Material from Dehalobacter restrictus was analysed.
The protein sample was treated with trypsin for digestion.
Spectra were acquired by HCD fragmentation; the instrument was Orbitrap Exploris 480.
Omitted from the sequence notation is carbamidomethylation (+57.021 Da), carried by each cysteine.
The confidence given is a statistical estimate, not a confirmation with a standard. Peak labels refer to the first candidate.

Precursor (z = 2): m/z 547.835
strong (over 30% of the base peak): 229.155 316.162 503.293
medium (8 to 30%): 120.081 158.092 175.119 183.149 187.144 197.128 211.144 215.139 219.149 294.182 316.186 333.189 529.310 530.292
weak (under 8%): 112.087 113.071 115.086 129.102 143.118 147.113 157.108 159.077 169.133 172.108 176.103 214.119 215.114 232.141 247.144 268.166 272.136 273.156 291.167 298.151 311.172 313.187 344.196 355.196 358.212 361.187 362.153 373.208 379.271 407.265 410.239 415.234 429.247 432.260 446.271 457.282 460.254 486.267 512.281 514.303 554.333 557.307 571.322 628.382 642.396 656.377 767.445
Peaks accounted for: 120.081: imm(F) | 211.144: y2-H2O | 214.119: int(VGG) | 219.149: a2 | 229.155: y2 | 247.144: b2 | 294.182: int(PVP) | 311.172: int(GGVP) | 313.187: int(VGGV) | 361.187: b4 | 407.265: int(PVPI) | 432.260: a5 | 460.254: b5 | 529.310: a6 | 557.307: b6 | 628.382: a7 | 656.377: b7
Peptide: FVGGVPVPIPL
Match probability: 0.99
Also possible: none found
Mods: none
Calculated mass: 1093.6536 Da
Intensity explained: 40%
Backbone bonds with an ion: 6 of 10
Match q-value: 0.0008
Species: Dehalobacter restrictus
Observed mass: 1093.655 Da
Residues whose order the peaks leave open: F1-V2, P8-I9, P10-L11